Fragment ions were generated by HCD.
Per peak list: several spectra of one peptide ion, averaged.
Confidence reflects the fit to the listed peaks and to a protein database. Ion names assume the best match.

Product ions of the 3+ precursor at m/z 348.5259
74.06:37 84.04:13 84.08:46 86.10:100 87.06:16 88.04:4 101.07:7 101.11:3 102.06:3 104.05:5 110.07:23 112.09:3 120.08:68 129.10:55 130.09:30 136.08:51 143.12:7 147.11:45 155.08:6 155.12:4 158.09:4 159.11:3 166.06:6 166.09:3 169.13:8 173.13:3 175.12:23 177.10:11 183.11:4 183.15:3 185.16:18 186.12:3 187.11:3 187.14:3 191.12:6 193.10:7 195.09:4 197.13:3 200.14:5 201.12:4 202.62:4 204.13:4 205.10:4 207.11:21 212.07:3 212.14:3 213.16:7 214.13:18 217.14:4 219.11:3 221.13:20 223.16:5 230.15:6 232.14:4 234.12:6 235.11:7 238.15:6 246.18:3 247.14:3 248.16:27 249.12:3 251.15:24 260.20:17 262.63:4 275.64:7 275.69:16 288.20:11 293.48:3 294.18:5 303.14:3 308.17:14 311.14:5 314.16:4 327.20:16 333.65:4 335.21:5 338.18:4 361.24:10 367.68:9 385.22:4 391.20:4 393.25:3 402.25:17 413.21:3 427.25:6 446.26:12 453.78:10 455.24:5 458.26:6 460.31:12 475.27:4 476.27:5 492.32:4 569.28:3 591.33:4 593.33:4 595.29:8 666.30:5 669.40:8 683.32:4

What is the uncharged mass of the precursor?
1042.556 Da, i.e. (m/z − 1.00728) × 3.

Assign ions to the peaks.
y_1^2 (74.06), imm. K-17 (84.08), imm. L/I (86.10), imm. N (87.06), imm. K (101.11), imm. H (110.07), imm. F (120.08), y_1-18 (129.10), y_1-17 (130.09), y_1 (147.11), a_2 (223.16), y_2-18 (230.15), y_2 (248.16), b_2 (251.15), b_3 (308.17), b_6-17^2 (333.65), y_3 (361.24), a_4 (427.25), b_4 (455.24), y_4-17 (458.26), b_5 (569.28), b_6-17 (666.30), b_6 (683.32)

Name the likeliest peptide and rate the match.
LHGFNNLTK [very high, 99%]

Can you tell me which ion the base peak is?
The identity of the m/z 86.10 peak is imm. L/I: the immonium ion of leucine or isoleucine.